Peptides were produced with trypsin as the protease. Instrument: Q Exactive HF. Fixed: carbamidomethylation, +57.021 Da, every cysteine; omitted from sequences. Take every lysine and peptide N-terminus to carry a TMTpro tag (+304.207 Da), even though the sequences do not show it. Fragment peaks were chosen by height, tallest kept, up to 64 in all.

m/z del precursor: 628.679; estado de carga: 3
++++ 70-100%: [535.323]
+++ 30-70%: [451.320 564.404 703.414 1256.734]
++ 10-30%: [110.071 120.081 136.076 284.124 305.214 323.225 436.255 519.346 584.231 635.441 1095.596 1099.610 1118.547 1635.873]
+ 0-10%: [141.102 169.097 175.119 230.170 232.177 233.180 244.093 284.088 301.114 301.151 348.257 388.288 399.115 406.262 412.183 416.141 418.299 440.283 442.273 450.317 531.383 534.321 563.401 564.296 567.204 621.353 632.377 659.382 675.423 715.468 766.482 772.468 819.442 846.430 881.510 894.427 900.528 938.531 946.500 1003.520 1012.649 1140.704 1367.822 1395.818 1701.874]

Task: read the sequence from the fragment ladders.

The precursor ion (m/z 628.679, charge 3+) has a neutral mass of 1883.015 Da.

The y-ion series, read from the C-terminus, with a start of 19.018 (water plus a proton):
y1 451.320: +432.302 = K(+304.21)
y2 564.404: +113.084 = L/I
y3 635.441: +71.037 = A
y4 766.482: +131.041 = M
y5 881.510: +115.028 = D
y6 938.531: +57.021 = G
Spacing between the final y ion and MH+: 945.49 = a gap of unknown composition

b ladder as read from the N-terminus, with a proton (1.007) as the base:
b1 436.255: +435.248 = M with the terminal +304.21
b2 535.323: +99.068 = V
b3 632.377: +97.054 = P
b4 703.414: +71.037 = A
b6 946.500: +243.086 = a gap, perhaps D + Q, or E + N, or G + W
b7 1003.520: +57.020 = G
b8 1118.547: +115.027 = D

That gives MVPA[243.086]GDMALK; these steps do not settle the rest. Any L could be I.

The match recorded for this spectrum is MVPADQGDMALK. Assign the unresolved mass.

- DQ: calculated 243.086, observed 243.086
Whole peptide: calculated 1883.014 Da, measured 1883.015.

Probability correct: 0.99
Ions assigned: 141.102 [int. PA-CO] | 169.097 [int. PA] | 244.093 [int. DQ] | 284.124 [int. PAD] | 301.114 [int. DQG] | 305.214 [tag ion] | 412.183 [int. PADQ] | 416.141 [int. DQGD] | 436.255 [b(1)] | 451.320 [y(1)] | 535.323 [b(2)] | 564.404 [y(2)] | 584.231 [int. PADQGD] | 632.377 [b(3)] | 635.441 [y(3)] | 675.423 [a(4)] | 703.414 [b(4)] | 766.482 [y(4)] | 881.510 [y(5)] | 938.531 [y(6)] | 946.500 [b(6)] | 1003.520 [b(7)] | 1118.547 [b(8)]